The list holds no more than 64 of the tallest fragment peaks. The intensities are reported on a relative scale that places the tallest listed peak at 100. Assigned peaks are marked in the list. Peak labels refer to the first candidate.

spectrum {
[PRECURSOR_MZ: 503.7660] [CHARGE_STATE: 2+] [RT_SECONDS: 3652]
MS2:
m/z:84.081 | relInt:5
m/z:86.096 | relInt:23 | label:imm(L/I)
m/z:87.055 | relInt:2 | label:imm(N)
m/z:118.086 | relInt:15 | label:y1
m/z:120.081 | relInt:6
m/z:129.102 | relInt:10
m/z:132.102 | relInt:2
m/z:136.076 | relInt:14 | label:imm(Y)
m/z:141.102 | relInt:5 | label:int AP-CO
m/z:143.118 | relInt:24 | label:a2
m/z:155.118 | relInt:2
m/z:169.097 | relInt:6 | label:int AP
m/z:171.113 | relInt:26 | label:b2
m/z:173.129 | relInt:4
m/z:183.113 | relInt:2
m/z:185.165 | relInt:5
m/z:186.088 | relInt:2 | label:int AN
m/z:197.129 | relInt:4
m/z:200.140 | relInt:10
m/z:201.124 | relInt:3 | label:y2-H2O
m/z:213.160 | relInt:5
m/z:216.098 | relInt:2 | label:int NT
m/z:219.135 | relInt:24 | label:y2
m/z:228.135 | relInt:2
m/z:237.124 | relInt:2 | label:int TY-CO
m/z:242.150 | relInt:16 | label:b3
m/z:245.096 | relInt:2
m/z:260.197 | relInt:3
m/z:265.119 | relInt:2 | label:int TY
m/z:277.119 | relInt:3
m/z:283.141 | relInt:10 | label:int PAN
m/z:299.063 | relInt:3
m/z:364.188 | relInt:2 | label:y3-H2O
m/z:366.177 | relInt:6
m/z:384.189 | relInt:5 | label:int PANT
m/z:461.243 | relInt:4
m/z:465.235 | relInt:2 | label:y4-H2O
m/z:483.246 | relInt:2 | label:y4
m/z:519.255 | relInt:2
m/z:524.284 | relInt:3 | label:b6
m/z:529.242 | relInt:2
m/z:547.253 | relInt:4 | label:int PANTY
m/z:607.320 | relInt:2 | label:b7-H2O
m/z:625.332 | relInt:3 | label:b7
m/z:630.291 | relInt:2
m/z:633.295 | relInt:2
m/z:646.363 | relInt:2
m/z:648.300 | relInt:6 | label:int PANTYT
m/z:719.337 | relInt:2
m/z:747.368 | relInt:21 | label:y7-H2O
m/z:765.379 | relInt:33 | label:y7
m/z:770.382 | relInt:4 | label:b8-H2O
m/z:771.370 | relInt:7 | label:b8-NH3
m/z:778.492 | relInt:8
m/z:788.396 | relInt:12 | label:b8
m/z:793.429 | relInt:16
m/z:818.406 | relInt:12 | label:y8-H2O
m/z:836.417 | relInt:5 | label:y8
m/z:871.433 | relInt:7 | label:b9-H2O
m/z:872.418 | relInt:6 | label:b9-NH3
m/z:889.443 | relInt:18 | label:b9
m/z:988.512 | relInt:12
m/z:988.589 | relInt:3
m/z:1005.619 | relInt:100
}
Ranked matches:
* GLAPANTYTV (0.99)
Modifications: none
Bond coverage: 6 of 9
Organism: Homo sapiens
Order not fixed by the main ion series: G1-L2, P4-N6

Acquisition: Species of origin: Homo sapiens. The sample: run type: fraction series; strain: SK-N-MC expressing HLA-A*02:01; material: cells; health: Ewing sarcoma; treatment: untreated; extract: HLA class I peptides (bb7.2 immunoprecipitation); fraction: 6. No digest: the peptides were measured without adding a protease. Tandem mass spectra were obtained on Orbitrap Fusion.